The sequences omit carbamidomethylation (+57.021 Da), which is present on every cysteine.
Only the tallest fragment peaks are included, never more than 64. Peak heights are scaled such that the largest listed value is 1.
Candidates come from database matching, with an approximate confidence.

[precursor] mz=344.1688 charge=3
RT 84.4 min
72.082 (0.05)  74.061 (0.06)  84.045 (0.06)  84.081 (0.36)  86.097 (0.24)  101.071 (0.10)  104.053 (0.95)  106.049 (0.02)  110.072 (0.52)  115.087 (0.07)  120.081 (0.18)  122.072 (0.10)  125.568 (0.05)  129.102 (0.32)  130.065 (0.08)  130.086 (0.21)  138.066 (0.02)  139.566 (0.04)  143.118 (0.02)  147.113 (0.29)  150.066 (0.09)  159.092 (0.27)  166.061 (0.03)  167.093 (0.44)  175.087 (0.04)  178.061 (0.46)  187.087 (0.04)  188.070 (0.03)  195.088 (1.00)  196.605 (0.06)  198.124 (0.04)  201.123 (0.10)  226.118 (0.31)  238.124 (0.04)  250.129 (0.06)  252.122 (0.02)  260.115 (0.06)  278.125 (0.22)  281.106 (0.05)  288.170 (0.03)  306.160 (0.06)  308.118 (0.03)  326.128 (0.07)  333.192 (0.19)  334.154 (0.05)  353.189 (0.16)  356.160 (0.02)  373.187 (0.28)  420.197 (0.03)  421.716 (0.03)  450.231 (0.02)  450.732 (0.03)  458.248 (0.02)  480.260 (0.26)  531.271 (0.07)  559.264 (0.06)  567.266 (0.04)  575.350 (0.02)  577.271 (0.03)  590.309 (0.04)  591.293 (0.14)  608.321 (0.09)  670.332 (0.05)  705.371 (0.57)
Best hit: MGHPQFWK
Probability correct: 0.99
Modifications: none | Elemental formula: C49H67N13O10S | Precursor mass error: -0.9 ppm | Backbone bonds with an ion: 7 of 7 | From protein: D-glutamate cyclase, mitochondrial (DGLUCY, Q7Z3D6) | Organism: Homo sapiens | Residues whose order the peaks leave open: none
Matched peaks: 74.06 (y1²⁺), 84.05 (imm Q-NH3), 84.08 (imm K-NH3), 101.07 (imm Q), 104.05 (imm M), 110.07 (imm H), 120.08 (imm F), 129.10 (y1-H2O), 130.09 (y1-NH3), 147.11 (y1), 159.09 (imm W), 167.09 (int GH-CO), 195.09 (int GH), 198.12 (int PQ-CO), 226.12 (int PQ), 306.16 (int FW-CO), 308.12 (b3-H2O), 326.13 (b3), 333.19 (y2), 334.15 (int FW), 353.19 (y5²⁺), 373.19 (int PQF), 420.20 (int GHPQ), 421.72 (y6²⁺), 450.23 (y7²⁺), 450.73 (y7²⁺ isotope), 480.26 (y3), 559.26 (int PQFW), 590.31 (y4-H2O), 591.29 (y4-NH3), 608.32 (y4), 705.37 (y5)

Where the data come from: Species sampled: Homo sapiens. Sample details: material: high-grade serous ovarian tumour tissue; clinical group: high-grade serous ovarian cancer. Protease: trypsin. The data were collected using HCD fragmentation.